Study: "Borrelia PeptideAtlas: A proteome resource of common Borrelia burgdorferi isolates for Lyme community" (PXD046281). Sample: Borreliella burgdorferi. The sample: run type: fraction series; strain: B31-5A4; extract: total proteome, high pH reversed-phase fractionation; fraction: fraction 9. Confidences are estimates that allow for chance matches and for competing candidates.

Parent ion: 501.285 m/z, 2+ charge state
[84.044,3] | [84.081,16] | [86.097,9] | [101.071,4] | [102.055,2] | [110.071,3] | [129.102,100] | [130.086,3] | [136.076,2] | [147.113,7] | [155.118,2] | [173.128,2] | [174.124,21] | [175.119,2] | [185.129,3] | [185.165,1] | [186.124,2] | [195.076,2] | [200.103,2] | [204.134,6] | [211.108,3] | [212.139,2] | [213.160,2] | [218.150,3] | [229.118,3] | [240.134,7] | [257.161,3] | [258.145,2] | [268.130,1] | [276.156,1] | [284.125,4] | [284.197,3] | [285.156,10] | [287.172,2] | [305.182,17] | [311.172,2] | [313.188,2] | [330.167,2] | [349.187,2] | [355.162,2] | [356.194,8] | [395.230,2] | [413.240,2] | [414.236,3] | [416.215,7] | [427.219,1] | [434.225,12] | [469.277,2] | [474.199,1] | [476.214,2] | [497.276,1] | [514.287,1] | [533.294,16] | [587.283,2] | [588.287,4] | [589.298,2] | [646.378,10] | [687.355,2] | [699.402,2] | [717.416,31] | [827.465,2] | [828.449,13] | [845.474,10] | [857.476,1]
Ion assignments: 147.113 y1 +K | 218.150 y2 +A | 305.182 y3 +S | 533.294 y5 +IN[Deamidated] | 646.378 y6 +I | 717.416 y7 +A | 129.102 y1-H2O | 130.086 y1-NH3 | 287.172 y3-H2O | 258.145 y5-H2O++ | 699.402 y7-H2O | 828.449 y8-H2O | 413.240 int(AIIN[Deamidated]) | 84.044 immonium E-H2O | 84.081 immonium K-NH3 | 86.097 immonium L/I | 102.055 immonium E
Best match: [Acetyl]-LEAIIN[Deamidated]SAK (confidence 0.90)
Modified residues: acetylation on the N-terminus and deamidation on N6
Elemental formula: C44H76N10O16
Calculated monoisotopic mass: 1000.5441 Da
Stretches of unproven order: L1-E2, I5-N6